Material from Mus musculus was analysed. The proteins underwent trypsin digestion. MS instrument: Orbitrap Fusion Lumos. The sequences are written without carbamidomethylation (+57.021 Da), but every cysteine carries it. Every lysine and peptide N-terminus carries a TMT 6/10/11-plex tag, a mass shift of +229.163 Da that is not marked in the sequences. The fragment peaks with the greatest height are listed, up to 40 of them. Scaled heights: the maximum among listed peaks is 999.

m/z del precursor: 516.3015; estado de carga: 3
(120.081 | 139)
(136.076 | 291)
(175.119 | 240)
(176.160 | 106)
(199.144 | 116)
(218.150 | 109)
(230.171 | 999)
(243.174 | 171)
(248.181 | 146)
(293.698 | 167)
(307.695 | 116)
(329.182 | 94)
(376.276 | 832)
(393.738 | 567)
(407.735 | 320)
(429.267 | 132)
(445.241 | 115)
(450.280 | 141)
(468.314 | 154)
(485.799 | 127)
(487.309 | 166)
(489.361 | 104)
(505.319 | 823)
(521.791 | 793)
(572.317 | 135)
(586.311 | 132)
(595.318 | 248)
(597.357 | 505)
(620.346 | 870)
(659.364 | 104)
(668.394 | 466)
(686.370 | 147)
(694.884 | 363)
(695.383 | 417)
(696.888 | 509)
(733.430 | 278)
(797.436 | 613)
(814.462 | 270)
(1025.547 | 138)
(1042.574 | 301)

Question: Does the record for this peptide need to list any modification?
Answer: No, none.

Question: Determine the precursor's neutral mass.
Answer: That works out to 1545.883 Da: (m/z − 1.00728) × 3.

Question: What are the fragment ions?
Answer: 230.171 cleaved tag, 620.346 y3, 376.276 y1, 505.319 y2, 521.791 b7(2+), 797.436 b5-NH3, 597.357 b3-NH3, 668.394 b4-NH3, 407.735 b5(2+), 1042.574 b7, 733.430 y4, 814.462 b5, 243.174 b2(2+), 487.309 y2-H2O, 468.314 b2-NH3, 1025.547 b7-NH3, 586.311 b8(2+), 307.695 b3(2+)

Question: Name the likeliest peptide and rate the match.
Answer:
  VREAELDEK (0.99)

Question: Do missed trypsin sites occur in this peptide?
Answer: The number of missed sites is 1: after R2.

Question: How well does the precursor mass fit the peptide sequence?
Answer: We calculate m/z 516.2995, so the error is +3.8 ppm.

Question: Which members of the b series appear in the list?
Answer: b2, b3, b5, b7 and b8.

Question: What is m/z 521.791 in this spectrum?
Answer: That peak, m/z 521.791, is b7(2+): the first 7 residues (VREAELD), charge 2+.